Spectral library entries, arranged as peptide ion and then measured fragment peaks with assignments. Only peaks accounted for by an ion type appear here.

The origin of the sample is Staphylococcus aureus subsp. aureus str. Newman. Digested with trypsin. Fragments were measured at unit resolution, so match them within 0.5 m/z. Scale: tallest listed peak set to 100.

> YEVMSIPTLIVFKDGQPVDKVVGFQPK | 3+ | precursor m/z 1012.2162
752.5	5	b(13)-H2O^2
771.6	5	y(21)^3
895.1	4	y(16)^2
915.1	12	y(25)^3
1099.1	10	y(20)-H2O^2
1157.0	100	y(21)^2
1213.6	20	y(11)
1214.5	4	y(11) isotope
1257.1	35	y(23)^2
1322.6	28	y(24)^2
1372.1	18	y(25)^2
Reliability: 0.99